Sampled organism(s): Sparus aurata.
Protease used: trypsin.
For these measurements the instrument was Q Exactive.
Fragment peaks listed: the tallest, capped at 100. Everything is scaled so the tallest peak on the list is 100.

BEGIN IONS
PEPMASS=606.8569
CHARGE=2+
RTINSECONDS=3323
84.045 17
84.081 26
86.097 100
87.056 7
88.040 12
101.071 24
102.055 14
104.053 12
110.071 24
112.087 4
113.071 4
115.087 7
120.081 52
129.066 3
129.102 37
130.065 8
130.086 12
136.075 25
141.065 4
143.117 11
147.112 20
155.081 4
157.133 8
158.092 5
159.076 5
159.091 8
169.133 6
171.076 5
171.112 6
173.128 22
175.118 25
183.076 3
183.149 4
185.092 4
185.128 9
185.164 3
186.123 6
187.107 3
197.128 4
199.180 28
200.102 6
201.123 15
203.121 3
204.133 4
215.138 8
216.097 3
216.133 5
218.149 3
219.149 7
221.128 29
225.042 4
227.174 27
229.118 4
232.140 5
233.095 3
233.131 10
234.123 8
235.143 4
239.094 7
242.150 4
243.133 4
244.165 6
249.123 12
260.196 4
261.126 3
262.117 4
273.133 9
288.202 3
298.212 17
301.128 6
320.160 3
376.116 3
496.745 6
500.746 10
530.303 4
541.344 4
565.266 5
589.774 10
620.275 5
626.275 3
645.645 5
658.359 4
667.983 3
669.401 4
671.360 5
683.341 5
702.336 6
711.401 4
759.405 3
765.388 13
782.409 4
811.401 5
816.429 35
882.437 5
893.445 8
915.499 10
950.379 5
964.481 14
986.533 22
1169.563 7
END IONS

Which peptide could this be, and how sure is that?
#1 ILAVGTQNGALR (prob. 0.99)

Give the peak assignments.
175.12  y1
288.20  y2
530.30  y5
658.36  y6
759.41  y7
816.43  y8
915.50  y9
986.53  y10
227.17  b2
298.21  b3
158.09  y1-NH3
199.18  a2
242.15  internal GAL
84.05  imm(Q-NH3)
86.10  imm(L/I)
87.06  imm(N)
101.07  imm(Q)
112.09  imm(R-NH3)

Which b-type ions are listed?
b2 and b3.

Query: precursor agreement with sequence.
Error +0.5 ppm vs. calculated m/z 606.8566.

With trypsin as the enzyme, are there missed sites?
Count: 0.

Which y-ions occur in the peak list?
y1, y2, y5, y6, y7, y8, y9 and y10.